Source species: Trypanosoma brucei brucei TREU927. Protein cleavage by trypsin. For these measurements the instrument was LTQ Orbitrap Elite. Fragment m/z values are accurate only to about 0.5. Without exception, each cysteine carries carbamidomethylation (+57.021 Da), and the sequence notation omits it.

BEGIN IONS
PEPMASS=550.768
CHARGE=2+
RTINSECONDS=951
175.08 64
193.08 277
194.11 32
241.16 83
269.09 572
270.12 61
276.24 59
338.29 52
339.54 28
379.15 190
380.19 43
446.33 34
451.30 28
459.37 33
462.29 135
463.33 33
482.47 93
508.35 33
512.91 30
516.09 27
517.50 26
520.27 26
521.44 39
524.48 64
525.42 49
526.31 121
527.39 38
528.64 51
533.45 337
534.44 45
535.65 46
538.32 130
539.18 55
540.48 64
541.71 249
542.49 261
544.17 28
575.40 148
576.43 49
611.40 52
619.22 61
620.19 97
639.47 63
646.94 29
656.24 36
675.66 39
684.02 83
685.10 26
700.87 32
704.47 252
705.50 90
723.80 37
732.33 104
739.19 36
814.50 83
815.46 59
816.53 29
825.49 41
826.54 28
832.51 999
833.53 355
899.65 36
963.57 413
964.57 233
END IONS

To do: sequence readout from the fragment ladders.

The precursor's neutral mass is 1099.521 Da, given m/z 550.768 and charge 2+.

From the C-terminus, the y series, with water plus one proton (19.018) as its origin:
y1 175.08: +156.06 = R
y2 276.24: +101.16 = T
y3 462.29: +186.05 = W
y4 575.40: +113.11 = L/I
y5 704.47: +129.07 = E
y6 832.51: +128.04 = K/Q
y7 963.57: +131.06 = M
MH+ - last y ion: 136.96 = H

b series | from N-terminus | start H+ (1.007):
b2 269.09: +268.08 = possibly H + M
b4 526.31: +257.22 = possibly A + W, or C(+57.02) + P, or E + K/Q, or R + T
b5 639.47: +113.16 = L/I
b6 825.49: +186.02 = W
From the last b ion up to MH+ less water: 257.03 = possibly A + W, or C(+57.02) + P, or E + K/Q, or R + T

Peptide matched to the spectrum: HMQELWTR, computed mass 1099.523 Da. Telling L from I or K from Q takes more than these masses.

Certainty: high, 99%
Ions assigned: 832.51 y_6; 269.09 b_2; 963.57 y_7; 833.53 y_6 13C; 704.47 y_5; 541.71 parent-18^2+; 964.57 y_7 13C; 379.15 b_3-18; 575.40 y_4; 462.29 y_3; 526.31 b_4; 482.47 y_7^2+; 705.50 y_5 13C; 241.16 a_2; 814.50 y_6-18; 175.08 y_1; 639.47 b_5; 276.24 y_2; 611.40 a_5; 576.43 y_4 13C; 825.49 b_6; 527.39 b_4 13C; 508.35 b_4-18; 463.33 y_3 13C; 826.54 b_6 13C